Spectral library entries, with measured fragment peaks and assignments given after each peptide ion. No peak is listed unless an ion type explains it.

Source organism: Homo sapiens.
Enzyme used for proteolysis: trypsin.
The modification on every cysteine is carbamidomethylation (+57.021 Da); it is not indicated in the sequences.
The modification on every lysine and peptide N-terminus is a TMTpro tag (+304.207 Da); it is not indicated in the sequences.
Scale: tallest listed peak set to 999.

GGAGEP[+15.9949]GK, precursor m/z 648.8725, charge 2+
	305.213[208] (whole tag)
	362.234[84] (b1+)
	419.256[155] (b2+)
	451.318[135] (y1+)
	462.299[105] (a3+)
	490.293[194] (b3+)
	508.341[49] (y2+)
	547.315[166] (b4+)
	621.387[999] (y3+)
	676.357[621] (b5+)
	732.420[45] (y4-H2O+)
	807.450[145] (y5+)
	846.425[53] (b7+)
	878.487[46] (y6+)
	935.507[78] (y7+)
Est. probability: 90%

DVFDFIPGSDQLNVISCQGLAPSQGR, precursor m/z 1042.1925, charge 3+
	175.118[75] (y1+)
	232.139[92] (y2+)
	244.092[83] (internal DQ)
	357.140[172] (internal PGSD)
	420.241[211] (b1+)
	485.197[159] (internal PGSDQ)
	519.309[165] (b2+)
	527.256[93] (y5-NH3+)
	544.283[656] (y5+)
	598.282[83] (internal PGSDQL)
	615.320[245] (y6+)
	666.376[98] (b3+)
	728.404[63] (y7+)
	781.404[999] (b4+)
	785.424[173] (y8+)
	895.480[53] (y9-H2O+)
	900.477[216] (a5+)
	913.483[88] (y9+)
	928.472[926] (b5+)
	1073.512[138] (y10+)
	1160.544[715] (y11+)
	1273.626[496] (y12+)
	1372.696[115] (y13+)
	1469.716[55] (y14-NH3+)
	1486.738[216] (y14+)
Est. probability: 99%

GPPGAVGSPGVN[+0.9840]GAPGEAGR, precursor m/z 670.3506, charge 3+
	175.118[363] (y1+)
	303.177[102] (y3+)
	305.213[92] (whole tag)
	362.235[263] (b1+)
	569.266[150] (y6-NH3+)
	586.293[307] (y6+)
	613.362[614] (b4+)
	656.404[181] (a5+)
	684.399[999] (b5+)
	714.352[857] (y8+)
	783.467[197] (b6+)
	829.378[691] (y9+)
	840.488[114] (b7+)
	899.527[87] (a8+)
	927.519[137] (b8+)
	985.467[243] (y11+)
	1082.520[415] (y12+)
Est. probability: 99%